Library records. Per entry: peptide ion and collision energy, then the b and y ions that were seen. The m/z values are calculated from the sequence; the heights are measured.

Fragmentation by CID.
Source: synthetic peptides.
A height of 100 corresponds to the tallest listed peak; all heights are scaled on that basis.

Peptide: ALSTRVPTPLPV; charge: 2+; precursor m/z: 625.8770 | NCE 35
[215.139, 43] <y2>
[328.223, 1] <y3>
[425.276, 19] <y4>
[462.269, 2] <b9++>
[518.811, 14] <b10++>
[526.324, 2] <y5>
[529.309, 27] <b5>
[533.816, 6] <y10++>
[567.338, 13] <b11++>
[722.445, 7] <y7>
[725.430, 2] <b7>
[826.478, 30] <b8>
[878.546, 3] <y8>
[979.594, 2] <y9>
[1036.615, 100] <b10>
[1066.625, 9] <y10>

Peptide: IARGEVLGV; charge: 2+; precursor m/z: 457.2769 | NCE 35
[175.108, 44] <y2>
[185.128, 2] <b2>
[288.192, 22] <y3>
[313.685, 3] <b6++>
[341.230, 11] <b3>
[370.227, 10] <b7++>
[387.260, 5] <y4>
[398.737, 36] <b8++>
[400.735, 5] <y8++>
[527.294, 8] <b5>
[573.324, 1] <y6>
[626.362, 48] <b6>
[729.425, 3] <y7>
[739.446, 100] <b7>
[796.468, 21] <b8>
[800.462, 2] <y8>

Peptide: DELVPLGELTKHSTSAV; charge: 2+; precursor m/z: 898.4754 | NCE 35
[358.161, 28] <b3>
[457.229, 12] <b4>
[565.296, 2] <y11++>
[601.294, 8] <y6>
[621.838, 2] <y12++>
[667.366, 2] <b6>
[670.364, 100] <y13++>
[710.378, 4] <b13++>
[719.899, 15] <y14++>
[724.388, 2] <b7>
[729.389, 6] <y7>
[760.901, 2] <b14++>
[776.441, 8] <y15++>
[804.417, 5] <b15++>
[830.437, 15] <y8>
[839.936, 18] <b16++>
[840.962, 22] <y16++>
[853.430, 3] <b8>
[943.521, 8] <y9>
[966.514, 2] <b9>
[1067.562, 3] <b10>
[1072.563, 4] <y10>
[1129.585, 13] <y11>
[1195.657, 1] <b11>
[1242.669, 2] <y12>
[1339.722, 96] <y13>
[1419.748, 1] <b13>
[1438.790, 2] <y14>

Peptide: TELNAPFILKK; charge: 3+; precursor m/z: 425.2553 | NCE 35
[231.098, 13] <b2>
[344.182, 1] <b3>
[373.252, 3] <y6++>
[388.292, 2] <y3>
[408.771, 2] <y7++>
[465.792, 8] <y8++>
[501.376, 2] <y4>
[522.334, 100] <y9++>
[586.856, 5] <y10++>
[745.497, 3] <y6>

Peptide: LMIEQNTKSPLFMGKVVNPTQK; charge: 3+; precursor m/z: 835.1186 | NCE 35
[245.132, 7] <b2>
[275.171, 4] <y2>
[343.695, 2] <y6++>
[358.216, 11] <b3>
[376.219, 5] <y3>
[393.229, 1] <y7++>
[457.277, 11] <y8++>
[473.272, 39] <y4>
[479.755, 2] <b8++>
[485.788, 15] <y9++>
[487.258, 14] <b4>
[523.271, 4] <b9++>
[551.308, 18] <y10++>
[571.797, 7] <b10++>
[587.315, 43] <y5>
[615.317, 10] <b5>
[624.842, 14] <y11++>
[628.339, 6] <b11++>
[681.384, 5] <y12++>
[686.383, 64] <y6>
[701.874, 13] <b12++>
[729.360, 33] <b6>
[729.911, 24] <y13++>
[767.394, 17] <b13++>
[773.427, 77] <y14++>
[785.452, 100] <y7>
[795.905, 13] <b14++>
[837.474, 4] <y15++>
[859.952, 13] <b15++>
[887.998, 36] <y16++>
[909.486, 50] <b16++>
[913.547, 20] <y8>
[945.019, 87] <y17++>
[958.503, 33] <b8>
[970.568, 81] <y9>
[1009.049, 32] <y18++>
[1016.042, 61] <b18++>
[1045.535, 27] <b9>
[1064.568, 34] <b19++>
[1073.570, 91] <y19++>
[1101.609, 36] <y10>
[1115.092, 27] <b20++>
[1130.112, 79] <y20++>
[1142.587, 4] <b10>
[1179.121, 37] <b21++>
[1195.632, 5] <y21++>
[1248.677, 11] <y11>
[1255.672, 17] <b11>
[1361.761, 5] <y12>
[1402.740, 16] <b12>
[1458.814, 10] <y13>
[1533.780, 10] <b13>
[1545.846, 6] <y14>
[1590.802, 4] <b14>
[1673.941, 2] <y15>